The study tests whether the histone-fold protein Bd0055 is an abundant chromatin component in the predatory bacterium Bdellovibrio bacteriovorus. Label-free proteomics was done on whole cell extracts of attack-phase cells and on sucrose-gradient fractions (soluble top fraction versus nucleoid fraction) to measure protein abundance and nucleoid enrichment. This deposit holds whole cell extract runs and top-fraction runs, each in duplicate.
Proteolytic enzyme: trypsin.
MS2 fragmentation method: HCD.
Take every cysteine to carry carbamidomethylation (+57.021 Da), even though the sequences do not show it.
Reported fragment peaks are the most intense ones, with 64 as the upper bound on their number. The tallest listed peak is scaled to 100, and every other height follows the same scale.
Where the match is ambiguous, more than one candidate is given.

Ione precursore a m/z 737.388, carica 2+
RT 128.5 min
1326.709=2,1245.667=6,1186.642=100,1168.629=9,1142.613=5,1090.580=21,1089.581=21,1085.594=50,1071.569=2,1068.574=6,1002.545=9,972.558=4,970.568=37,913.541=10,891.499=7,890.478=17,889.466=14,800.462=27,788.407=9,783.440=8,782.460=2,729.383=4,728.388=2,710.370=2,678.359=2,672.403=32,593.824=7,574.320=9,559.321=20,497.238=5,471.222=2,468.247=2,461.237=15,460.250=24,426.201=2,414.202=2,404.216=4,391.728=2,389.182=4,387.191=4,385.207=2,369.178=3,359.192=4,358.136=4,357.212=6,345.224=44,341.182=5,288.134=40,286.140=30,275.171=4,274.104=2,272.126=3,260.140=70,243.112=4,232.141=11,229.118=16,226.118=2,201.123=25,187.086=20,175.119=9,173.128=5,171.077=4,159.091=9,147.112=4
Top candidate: DLGVSLTDVIGEGAK - 0.90
Monoisotopic mass: 1472.7722 Da
Share of listed intensity explained: 24%
Bond coverage: 11 of 14
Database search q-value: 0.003
Residues the ladder does not order: D1-L2, D8-V9, G13-A14
Fragment ions: y1 +K (147.112); y3 +GA (275.171); y4 +E (404.216); y5 +G (461.237); y6 +I (574.320); y8 +DV (788.407); y9 +T (889.466); y10 +L (1002.545); y11 +S (1089.581); y13 +GV (1245.667); b2 +DL (229.118); b3 +G (286.140); b4 +V (385.207); y4-NH3 (387.191); y11-H2O (1071.569); a2 (201.123); a4 (357.212); parent-H2O++ (728.388); y11 13C (1090.580)